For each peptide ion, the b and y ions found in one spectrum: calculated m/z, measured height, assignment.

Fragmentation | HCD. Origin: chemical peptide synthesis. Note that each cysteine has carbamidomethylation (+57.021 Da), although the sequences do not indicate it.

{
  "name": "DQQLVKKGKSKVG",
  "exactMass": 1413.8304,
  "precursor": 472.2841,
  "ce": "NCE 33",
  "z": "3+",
  "mzs": [175.108, 244.093, 352.227, 372.151, 390.235, 416.274, 465.808, 485.235, 522.350, 575.351, 586.380, 620.872, 650.409, 703.446, 831.541, 930.609],
  "intensities": [21, 67, 14, 21, 8, 24, 43, 11, 48, 18, 100, 10, 21, 11, 10, 8],
  "ion": ["y2", "b2", "y7++", "b3", "y4", "y8++", "y9++", "b4", "y10++", "y6", "y11++", "b11++", "y12++", "y7", "y8", "y9"]
}

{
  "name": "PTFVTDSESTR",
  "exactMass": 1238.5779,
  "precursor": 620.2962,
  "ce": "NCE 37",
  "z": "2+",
  "mzs": [175.119, 199.108, 346.176, 363.199, 579.273, 694.300, 795.348, 894.416, 1041.485, 1142.532],
  "intensities": [62, 69, 40, 22, 90, 25, 100, 42, 87, 48],
  "ion": ["y1", "b2", "b3", "y3", "y5", "y6", "y7", "y8", "y9", "y10"]
}

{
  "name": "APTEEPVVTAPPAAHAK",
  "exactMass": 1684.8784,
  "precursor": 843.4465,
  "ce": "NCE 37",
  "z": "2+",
  "mzs": [169.097, 218.150, 270.145, 355.209, 399.187, 426.246, 497.283, 528.230, 594.336, 625.283, 691.389, 762.426, 863.473, 962.542, 1061.610, 1158.663, 1287.706, 1517.796],
  "intensities": [14, 3, 9, 17, 12, 6, 1, 15, 13, 2, 100, 13, 16, 12, 2, 30, 3, 1],
  "ion": ["b2", "y2", "b3", "y3", "b4", "y4", "y5", "b5", "y6", "b6", "y7", "y8", "y9", "y10", "y11", "y12", "y13", "y15"]
}

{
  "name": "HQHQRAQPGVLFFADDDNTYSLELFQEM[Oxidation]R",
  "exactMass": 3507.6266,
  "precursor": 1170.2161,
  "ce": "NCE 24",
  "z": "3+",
  "mzs": [175.119, 266.125, 322.154, 403.184, 443.723, 451.197, 520.760, 570.294, 579.255, 626.837, 687.343, 700.371, 726.324, 773.905, 809.423, 839.408, 866.937, 886.439, 924.450, 968.451, 981.964, 1038.985, 1040.513, 1081.535, 1089.509, 1139.582, 1168.567, 1214.557, 1271.099, 1312.105, 1331.630, 1335.620, 1392.162, 1399.734, 1432.678, 1465.696, 1546.721, 1622.262, 1661.748, 1776.775],
  "intensities": [15, 49, 25, 10, 14, 22, 18, 60, 31, 91, 14, 79, 42, 65, 58, 43, 79, 100, 61, 48, 93, 38, 15, 37, 50, 29, 57, 17, 38, 55, 36, 33, 33, 12, 15, 23, 42, 16, 15, 22],
  "ion": ["y1", "b2", "y2", "b3", "b7++", "y3", "b9++", "b10++", "y4", "b11++", "b5", "b12++", "y5", "b13++", "b14++", "y6", "b15++", "b7", "b16++", "y7", "b17++", "b18++", "b9", "y8", "b19++", "b10", "y9", "b21++", "b22++", "y22++", "y10", "b23++", "b24++", "b12", "y11", "b25++", "y12", "y27++", "y13", "y14"]
}

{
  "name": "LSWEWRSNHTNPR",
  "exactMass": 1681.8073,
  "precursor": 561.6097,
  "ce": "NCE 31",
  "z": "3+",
  "mzs": [175.119, 201.123, 244.135, 272.172, 312.664, 386.215, 387.203, 487.262, 491.252, 516.245, 584.292, 598.783, 624.321, 648.813, 649.307, 702.325, 738.364, 741.853, 754.855, 785.369, 825.396, 1059.501],
  "intensities": [3, 12, 1, 3, 3, 3, 1, 10, 5, 1, 39, 1, 3, 42, 31, 1, 1, 79, 1, 100, 2, 1],
  "ion": ["y1", "b2", "y4++", "y2", "y5++", "y3", "b3", "y4", "y8++", "b4", "y9++", "b9++", "y5", "y10++", "b10++", "b5", "y6", "y11++", "b12++", "y12++", "y7", "b8"]
}

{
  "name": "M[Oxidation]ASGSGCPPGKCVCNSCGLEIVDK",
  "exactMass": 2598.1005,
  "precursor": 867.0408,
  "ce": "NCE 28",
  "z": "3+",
  "mzs": [147.113, 219.080, 262.140, 306.112, 361.208, 363.133, 450.165, 474.292, 603.335, 667.217, 773.440, 918.426, 966.952, 1020.503, 1075.479, 1118.995, 1134.546, 1147.505, 1191.021, 1294.577],
  "intensities": [12, 65, 25, 19, 20, 7, 8, 11, 10, 20, 8, 16, 100, 12, 9, 13, 9, 12, 14, 12],
  "ion": ["y1", "b2", "y2", "b3", "y3", "b4", "b5", "y4", "y5", "b7", "y7", "y16++", "y17++", "y9", "y19++", "y20++", "y10", "y21++", "y22++", "y11"]
}

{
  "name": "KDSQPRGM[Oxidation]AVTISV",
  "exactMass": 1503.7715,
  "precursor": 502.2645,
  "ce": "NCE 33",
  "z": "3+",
  "mzs": [118.086, 205.118, 244.129, 318.202, 331.161, 385.201, 458.719, 459.220, 475.260, 494.237, 543.772, 594.296, 631.332, 650.838, 694.354, 712.374, 916.431, 987.468, 1086.536, 1187.584],
  "intensities": [52, 100, 7, 2, 2, 1, 5, 5, 1, 23, 41, 80, 1, 15, 9, 2, 1, 2, 4, 4],
  "ion": ["y1", "y2", "b2", "y3", "b3", "b7++", "b8++", "b4", "y9++", "b9++", "b10++", "b11++", "y12++", "b12++", "b13++", "b6", "b8", "b9", "b10", "b11"]
}

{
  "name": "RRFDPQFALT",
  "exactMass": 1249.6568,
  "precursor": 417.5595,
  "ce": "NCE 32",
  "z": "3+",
  "mzs": [120.066, 233.150, 288.156, 313.210, 336.682, 400.712, 474.246, 509.764, 566.307, 575.305, 800.416],
  "intensities": [52, 7, 100, 5, 5, 84, 71, 50, 5, 56, 6],
  "ion": ["y1", "y2", "b4++", "b2", "b5++", "b6++", "b7++", "b8++", "b9++", "b4", "b6"]
}

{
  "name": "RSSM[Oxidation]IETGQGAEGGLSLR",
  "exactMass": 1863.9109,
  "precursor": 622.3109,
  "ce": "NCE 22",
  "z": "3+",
  "mzs": [175.119, 239.608, 288.203, 296.150, 331.172, 360.671, 366.206, 375.235, 401.725, 411.195, 430.235, 439.705, 478.208, 488.319, 494.265, 503.735, 522.775, 532.245, 545.341, 567.764, 573.299, 591.292, 602.362, 632.285, 637.820, 660.796, 689.307, 694.362, 720.334, 731.405, 745.849, 767.880, 789.365, 802.442, 811.396, 821.382, 845.907, 859.463, 878.404, 987.522, 1006.462, 1044.543, 1063.484, 1134.521, 1145.591, 1274.634],
  "intensities": [7, 1, 6, 3, 1, 9, 6, 23, 7, 16, 12, 9, 10, 8, 13, 20, 10, 80, 22, 45, 12, 20, 100, 31, 2, 11, 10, 1, 37, 70, 6, 3, 2, 19, 2, 19, 1, 56, 14, 4, 20, 7, 8, 6, 5, 1],
  "ion": ["y1", "b4++", "y2", "b5++", "b3", "b6++", "y7++", "y3", "y8++", "b7++", "y9++", "b8++", "b4", "y4", "y10++", "b9++", "y11++", "b10++", "y5", "b11++", "y12++", "b5", "y6", "b12++", "y13++", "b13++", "b14++", "y14++", "b6", "y7", "b15++", "y15++", "b16++", "y8", "y16++", "b7", "b17++", "y9", "b8", "y10", "b9", "y11", "b10", "b11", "y12", "y13"]
}

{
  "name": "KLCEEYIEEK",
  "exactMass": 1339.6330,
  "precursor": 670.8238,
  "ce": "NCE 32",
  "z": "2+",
  "mzs": [147.113, 242.186, 276.155, 330.655, 341.176, 402.217, 405.198, 412.186, 468.728, 518.282, 531.260, 550.234, 597.771, 606.776, 660.302, 681.345, 810.388, 823.365, 936.450, 939.431, 1065.492, 1099.461, 1194.535, 1212.545],
  "intensities": [75, 31, 100, 1, 1, 13, 57, 2, 1, 36, 9, 10, 1, 2, 25, 36, 25, 51, 41, 31, 42, 100, 18, 60],
  "ion": ["y1", "b2", "y2", "b5++", "y5++", "b3", "y3", "b6++", "b7++", "y4", "b4", "y8++", "b9++", "y9++", "b5", "y5", "y6", "b6", "b7", "y7", "b8", "y8", "b9", "y9"]
}

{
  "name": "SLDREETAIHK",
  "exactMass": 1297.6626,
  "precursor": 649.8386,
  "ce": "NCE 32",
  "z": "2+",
  "mzs": [147.113, 201.123, 284.172, 285.174, 397.256, 492.267, 549.781, 569.341, 576.786, 730.337, 831.384, 902.421, 1015.505, 1152.564],
  "intensities": [14, 3, 47, 3, 4, 9, 2, 3, 25, 6, 4, 39, 100, 11],
  "ion": ["y1", "b2", "y2", "y5++", "y3", "y8++", "y9++", "y5", "b10++", "b6", "b7", "b8", "b9", "b10"]
}